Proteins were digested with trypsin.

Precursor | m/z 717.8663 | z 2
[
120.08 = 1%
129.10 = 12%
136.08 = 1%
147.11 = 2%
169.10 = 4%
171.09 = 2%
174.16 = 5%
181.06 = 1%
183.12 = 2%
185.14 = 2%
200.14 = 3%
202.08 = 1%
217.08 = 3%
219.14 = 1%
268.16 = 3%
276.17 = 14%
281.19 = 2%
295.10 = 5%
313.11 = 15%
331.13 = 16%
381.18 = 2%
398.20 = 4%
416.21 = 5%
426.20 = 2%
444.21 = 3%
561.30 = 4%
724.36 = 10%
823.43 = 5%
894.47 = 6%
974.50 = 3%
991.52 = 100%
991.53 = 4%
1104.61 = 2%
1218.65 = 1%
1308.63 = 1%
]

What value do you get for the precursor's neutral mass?
Evaluating 2 × (m/z − 1.00728) gives 1433.718 Da.

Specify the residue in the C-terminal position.
That is arginine (R).

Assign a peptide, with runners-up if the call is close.
* ESNIPAVYGIDTR - confident

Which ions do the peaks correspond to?
Y immonium (136.08), internal SN (202.08), b(2) (217.08), y(2) (276.17), b(3)-H2O (313.11), b(3) (331.13), b(4)-H2O (426.20), b(4) (444.21), y(5) (561.30), y(6) (724.36), y(7) (823.43), y(8) (894.47), y(9)-NH3 (974.50), y(9) (991.52), y(10) (1104.61), y(11) (1218.65)